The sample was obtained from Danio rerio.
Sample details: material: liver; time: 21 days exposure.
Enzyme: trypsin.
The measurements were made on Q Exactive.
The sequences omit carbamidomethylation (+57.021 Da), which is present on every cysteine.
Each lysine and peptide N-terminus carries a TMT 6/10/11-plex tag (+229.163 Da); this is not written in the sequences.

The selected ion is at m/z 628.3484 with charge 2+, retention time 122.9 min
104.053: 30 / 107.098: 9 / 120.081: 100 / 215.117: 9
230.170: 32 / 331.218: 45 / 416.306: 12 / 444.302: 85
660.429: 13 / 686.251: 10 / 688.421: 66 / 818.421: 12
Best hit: TIPFFGTML - 0.55 / another sequence or form - 0.45
Observed mass: 1254.682 Da
What each peak is:
331.218	b(1)
444.302	b(2)
688.421	b(4)
416.306	a(2)
660.429	a(4)
104.053	imm. M
120.081	imm. F
230.170	cleaved tag